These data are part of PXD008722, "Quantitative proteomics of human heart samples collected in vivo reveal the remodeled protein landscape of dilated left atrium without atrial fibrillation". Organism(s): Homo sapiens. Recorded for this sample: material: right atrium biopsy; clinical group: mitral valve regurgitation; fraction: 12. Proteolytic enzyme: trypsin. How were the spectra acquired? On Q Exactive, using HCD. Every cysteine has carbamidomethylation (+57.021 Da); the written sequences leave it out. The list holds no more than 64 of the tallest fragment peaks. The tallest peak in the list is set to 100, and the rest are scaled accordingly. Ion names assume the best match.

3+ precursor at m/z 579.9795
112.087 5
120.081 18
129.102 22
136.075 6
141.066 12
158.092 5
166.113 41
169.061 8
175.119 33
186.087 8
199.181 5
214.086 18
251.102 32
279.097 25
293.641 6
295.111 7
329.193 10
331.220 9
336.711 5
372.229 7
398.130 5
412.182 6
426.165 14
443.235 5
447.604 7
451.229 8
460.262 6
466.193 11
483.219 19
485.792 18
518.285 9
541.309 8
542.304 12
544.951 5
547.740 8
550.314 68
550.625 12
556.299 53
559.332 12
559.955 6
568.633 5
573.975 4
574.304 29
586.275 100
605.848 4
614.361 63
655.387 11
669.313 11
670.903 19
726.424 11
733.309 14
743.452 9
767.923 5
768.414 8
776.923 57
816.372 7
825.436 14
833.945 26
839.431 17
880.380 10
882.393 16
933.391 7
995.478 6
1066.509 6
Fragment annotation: 550.31 is y(9)²⁺, 614.36 is y(10)²⁺, 776.92 is y(13)²⁺, 556.30 is y(14)³⁺, 166.11 is y(2)²⁺, 175.12 is y(1), 574.30 is precursor-NH3³⁺, 833.95 is y(14)²⁺, 670.90 is y(11)²⁺, 485.79 is y(8)²⁺, 882.39 is b(8), 825.44 is y(14)-NH3²⁺, 542.30 is y(4)-NH3, 559.33 is y(4), 655.39 is y(5)-NH3, 726.42 is y(6)-NH3, 518.29 is y(13)³⁺, 743.45 is y(6), 331.22 is y(2), 186.09 is b(2), 541.31 is y(9)-H2O²⁺, 169.06 is b(2)-NH3, 768.41 is y(13)-NH3²⁺, 372.23 is y(6)²⁺, 460.26 is y(3), 995.48 is b(9), 1066.51 is b(10), 336.71 is y(5)²⁺, 398.13 is b(4), 158.09 is a(2), 443.24 is y(3)-NH3, 112.09 is imm. R-NH3, 767.92 is y(13)-H2O²⁺, 573.98 is precursor-H2O³⁺, 605.85 is y(10)-NH3²⁺
Call: AND(-18.01)DLKENIAIVERR - tentative; alternatively ANDD(-18.01)LKENIAIVERR - tentative
Positional isomers that this scan does not fully resolve.
Observed mass: 1736.917 Da